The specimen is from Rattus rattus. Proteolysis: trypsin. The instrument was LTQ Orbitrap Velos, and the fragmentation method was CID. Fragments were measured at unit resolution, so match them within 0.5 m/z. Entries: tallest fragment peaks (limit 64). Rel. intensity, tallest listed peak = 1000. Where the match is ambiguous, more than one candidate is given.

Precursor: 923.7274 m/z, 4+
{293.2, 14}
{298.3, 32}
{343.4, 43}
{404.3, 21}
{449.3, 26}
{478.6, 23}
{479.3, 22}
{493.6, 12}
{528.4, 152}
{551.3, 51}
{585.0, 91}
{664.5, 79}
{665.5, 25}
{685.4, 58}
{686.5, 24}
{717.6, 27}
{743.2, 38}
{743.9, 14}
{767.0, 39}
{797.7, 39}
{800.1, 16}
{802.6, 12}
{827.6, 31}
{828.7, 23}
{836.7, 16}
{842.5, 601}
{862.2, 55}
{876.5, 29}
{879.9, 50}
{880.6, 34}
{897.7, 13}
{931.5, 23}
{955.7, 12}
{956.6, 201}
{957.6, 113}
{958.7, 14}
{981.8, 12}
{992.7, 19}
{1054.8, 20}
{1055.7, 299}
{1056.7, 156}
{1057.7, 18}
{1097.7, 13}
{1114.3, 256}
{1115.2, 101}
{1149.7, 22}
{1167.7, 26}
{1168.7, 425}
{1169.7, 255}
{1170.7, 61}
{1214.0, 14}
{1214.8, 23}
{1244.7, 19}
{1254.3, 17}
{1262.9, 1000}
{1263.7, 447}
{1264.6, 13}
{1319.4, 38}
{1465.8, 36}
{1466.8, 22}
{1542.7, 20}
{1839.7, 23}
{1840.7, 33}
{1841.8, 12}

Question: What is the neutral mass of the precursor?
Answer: M = (m/z − 1.00728) × 4 = 3690.880 Da.

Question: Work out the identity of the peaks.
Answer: 1262.9 -> y19 2+; 842.5 -> y19 3+; 1168.7 -> b7; 1055.7 -> b6; 1114.3 -> y16 2+; 1169.7 -> b7 iso1; 956.6 -> b5; 1056.7 -> b6 iso1; 528.4 -> b6 2+; 957.6 -> b5 iso1; 585.0 -> b7 2+; 664.5 -> b3; 685.4 -> y3; 862.2 -> y12 2+; 551.3 -> b2; 879.9 -> y20 3+; 343.4 -> y3 2+; 767.0 -> y17 3+; 1319.4 -> y20 2+; 743.2 -> y16 3+; 1465.8 -> b10; 880.6 -> y5-NH3; 827.6 -> b4; 717.6 -> y10 2+; 449.3 -> y5 2+; 665.5 -> b3 iso1; 686.5 -> y3 iso1; 1149.7 -> y17 2+; 1466.8 -> b10 iso1; 404.3 -> b1

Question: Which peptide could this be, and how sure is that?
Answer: [+304.2054]-VFLYEVIPEAPFFLEC[+57.0215]NSFTSPDPHK[+304.2054] - secure, 99%

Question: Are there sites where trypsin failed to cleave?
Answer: None.

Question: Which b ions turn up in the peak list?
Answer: b1, b2, b3, b4, b5, b6, b7 and b10.

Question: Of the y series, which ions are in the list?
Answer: y3, y5, y10, y12, y16, y17, y19 and y20.

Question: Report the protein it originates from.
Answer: Coronin-7 (Coro7, O35828, Rattus norvegicus), residues 752 to 777; it is shared, with other genes numbering 1.